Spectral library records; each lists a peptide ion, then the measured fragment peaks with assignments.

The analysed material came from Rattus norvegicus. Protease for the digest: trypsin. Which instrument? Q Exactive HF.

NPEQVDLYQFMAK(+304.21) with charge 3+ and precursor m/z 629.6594
110.071 6
120.081 73 F immonium
136.076 77 Y immonium
167.081 10
175.090 4
181.097 4
187.071 5
195.076 4 b2-NH3
203.118 8
212.103 5 b2
230.170 7
251.121 8
264.098 3
282.108 7
292.129 8 int(YQ)
305.214 7 whole tag
323.225 3
341.145 4 b3
343.161 3 int(QVD)
355.161 13 int(PEQ)
388.289 4
404.283 8
420.241 5
451.320 56 y1
452.177 3 b4-NH3
454.230 8 int(PEQV)
469.204 11 b4
517.367 7
522.357 87 y2
533.325 5
551.247 6 b5-NH3
568.272 6 b5
569.254 11 int(PEQVD)
621.425 7
632.394 9
634.374 6
653.397 38 y3
662.368 20
665.286 3 b6-H2O
682.340 4 int(PEQVDL)
683.299 33 b6
733.406 27
747.421 14
750.469 5
751.363 3
763.416 23
768.388 7 a7
779.357 12 b7-NH3
796.383 44 b7
800.466 23 y4
804.442 21
864.445 9
905.489 7
911.497 4 y5-NH3
933.484 100
942.421 5 b8-NH3
959.447 15 b8
979.472 21
1018.574 4
1023.517 5
1046.569 29
1087.505 7 b9
1145.546 7
1925.095 3
Certainty: 99%